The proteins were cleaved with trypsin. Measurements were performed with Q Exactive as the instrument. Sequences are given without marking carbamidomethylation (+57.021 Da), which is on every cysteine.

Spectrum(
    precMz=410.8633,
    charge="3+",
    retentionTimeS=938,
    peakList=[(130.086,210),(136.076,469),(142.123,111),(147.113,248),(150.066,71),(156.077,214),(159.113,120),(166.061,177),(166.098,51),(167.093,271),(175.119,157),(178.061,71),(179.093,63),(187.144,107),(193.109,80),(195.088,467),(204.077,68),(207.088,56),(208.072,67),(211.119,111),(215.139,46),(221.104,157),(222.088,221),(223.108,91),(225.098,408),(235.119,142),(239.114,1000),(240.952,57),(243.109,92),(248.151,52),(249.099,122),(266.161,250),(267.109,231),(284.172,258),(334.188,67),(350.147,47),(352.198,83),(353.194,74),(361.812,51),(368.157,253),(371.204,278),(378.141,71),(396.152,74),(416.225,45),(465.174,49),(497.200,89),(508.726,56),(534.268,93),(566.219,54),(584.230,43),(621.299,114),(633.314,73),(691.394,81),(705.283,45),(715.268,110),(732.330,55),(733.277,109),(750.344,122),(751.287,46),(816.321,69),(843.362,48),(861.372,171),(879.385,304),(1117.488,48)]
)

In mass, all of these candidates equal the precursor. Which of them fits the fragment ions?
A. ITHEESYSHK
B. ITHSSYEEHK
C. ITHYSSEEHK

A; ITHEESYSHK. In terms of matched b and y ions, the counts are 11 for A, 7 for B and 7 for C.

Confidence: confident, 99%
Marked peaks: 130.086: y1-NH3 | 136.076: Y immonium | 147.113: y1 | 187.144: a2 | 215.139: b2 | 266.161: y2-H2O | 284.172: y2 | 334.188: b3-H2O | 350.147: int THE-H2O | 352.198: b3 | 353.194: y3-H2O | 368.157: int THE | 371.204: y3 | 378.141: int HEE-H2O | 396.152: int HEE | 497.200: int THEE | 508.726: y8(2+) | 534.268: y4 | 621.299: y5 | 732.330: y6-H2O | 750.344: y6 | 861.372: y7-H2O | 879.385: y7 | 1117.488: y9